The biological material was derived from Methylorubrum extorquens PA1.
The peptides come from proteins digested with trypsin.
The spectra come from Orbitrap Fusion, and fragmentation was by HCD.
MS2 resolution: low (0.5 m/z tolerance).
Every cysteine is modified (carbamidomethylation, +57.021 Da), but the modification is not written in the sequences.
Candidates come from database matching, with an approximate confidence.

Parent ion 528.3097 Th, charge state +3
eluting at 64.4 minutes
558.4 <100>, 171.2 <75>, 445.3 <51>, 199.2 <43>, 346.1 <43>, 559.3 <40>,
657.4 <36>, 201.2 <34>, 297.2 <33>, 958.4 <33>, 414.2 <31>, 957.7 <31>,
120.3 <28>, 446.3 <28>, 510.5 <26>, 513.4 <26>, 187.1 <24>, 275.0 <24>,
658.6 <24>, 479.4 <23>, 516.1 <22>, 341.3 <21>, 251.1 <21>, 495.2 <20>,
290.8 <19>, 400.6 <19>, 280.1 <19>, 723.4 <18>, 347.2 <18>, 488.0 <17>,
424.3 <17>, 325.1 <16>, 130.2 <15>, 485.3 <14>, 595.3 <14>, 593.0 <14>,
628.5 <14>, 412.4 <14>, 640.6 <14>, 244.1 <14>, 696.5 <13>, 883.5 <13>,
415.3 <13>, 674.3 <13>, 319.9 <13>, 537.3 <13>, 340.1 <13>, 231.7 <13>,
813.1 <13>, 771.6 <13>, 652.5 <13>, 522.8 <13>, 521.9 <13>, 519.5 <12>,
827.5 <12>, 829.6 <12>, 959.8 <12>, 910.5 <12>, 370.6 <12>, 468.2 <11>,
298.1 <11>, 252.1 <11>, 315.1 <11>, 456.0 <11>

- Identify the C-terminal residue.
  Lysine (K)

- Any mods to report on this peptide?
  None.

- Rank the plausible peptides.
  VVAATAIGENVLVAGAK
Conf.: 0.99

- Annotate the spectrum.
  [(558.4, "y6"), (171.2, "a2"), (445.3, "y5"), (199.2, "b2"), (346.1, "y4"), (559.3, "y6 M+1"), (657.4, "y7 or y14++"), (201.2, "y2-NH3"), (957.7, "y10"), (513.4, "b11++ or b6"), (275.0, "y3"), (479.4, "y10++"), (341.3, "b4"), (424.3, "b5-H2O"), (771.6, "y8")]

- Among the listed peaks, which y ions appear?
  y3, y4, y5, y6, y8 and y10.

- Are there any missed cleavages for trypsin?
  Missed sites: 0.

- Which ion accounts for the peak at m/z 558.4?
  Ion y6 is the peak at m/z 558.4: the last 6 residues (LVAGAK), charge 1+.

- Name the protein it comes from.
  Putative extracellular solute-binding protein, putative sulfonate-binding protein (TK0001_2377, A0A2N9ANT0), residues 118 to 134 (not unique: other genes encoding it, 1).